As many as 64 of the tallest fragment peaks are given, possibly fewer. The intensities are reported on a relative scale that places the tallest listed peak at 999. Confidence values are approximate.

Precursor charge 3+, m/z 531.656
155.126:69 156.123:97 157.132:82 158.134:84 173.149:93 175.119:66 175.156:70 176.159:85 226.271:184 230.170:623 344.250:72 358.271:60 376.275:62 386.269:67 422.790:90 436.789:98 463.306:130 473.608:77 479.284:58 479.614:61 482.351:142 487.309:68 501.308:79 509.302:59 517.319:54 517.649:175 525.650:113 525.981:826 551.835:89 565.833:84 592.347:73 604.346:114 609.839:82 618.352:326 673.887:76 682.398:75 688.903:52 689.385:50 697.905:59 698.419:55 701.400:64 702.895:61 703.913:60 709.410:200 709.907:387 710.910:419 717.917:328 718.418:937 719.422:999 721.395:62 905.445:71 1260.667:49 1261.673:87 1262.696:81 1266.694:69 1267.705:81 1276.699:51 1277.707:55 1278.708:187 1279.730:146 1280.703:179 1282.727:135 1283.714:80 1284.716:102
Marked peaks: whole tag 230.170; a1 358.271; y1 376.275; b1 386.269; b3++ 436.789; y2 463.306; b4++ 501.308; prec-H2O+++ 525.650; prec-NH3+++ 525.981; b5++ 565.833; y3 592.347; y6++ 604.346; y4 721.395
ID: (+229.16)-RK(+229.16)EEESK(+229.16)
ID confidence: probable
PTMs: a TMT 6/10/11-plex tag on the N-terminus, a TMT 6/10/11-plex tag on K2 and a TMT 6/10/11-plex tag on K7 | Elemental formula: C60[13C]12H124N15[15N]3O21 | Bond coverage: 5 of 6 | Protein's organism: Homo sapiens | Order not fixed by the main ion series: K2-E3

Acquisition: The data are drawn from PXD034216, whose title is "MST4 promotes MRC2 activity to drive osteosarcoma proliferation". The sample was obtained from Homo sapiens. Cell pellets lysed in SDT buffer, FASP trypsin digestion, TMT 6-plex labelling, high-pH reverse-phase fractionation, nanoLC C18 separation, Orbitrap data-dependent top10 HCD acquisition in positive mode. Conditions of this sample: strain: SaOS-2; material: osteosarcoma cells; tmt mix: MST4 overexpression and empty vector control, three replicates each. Proteins were cut into peptides with trypsin. The fragmentation method was HCD, and the measurements were made on Orbitrap Fusion.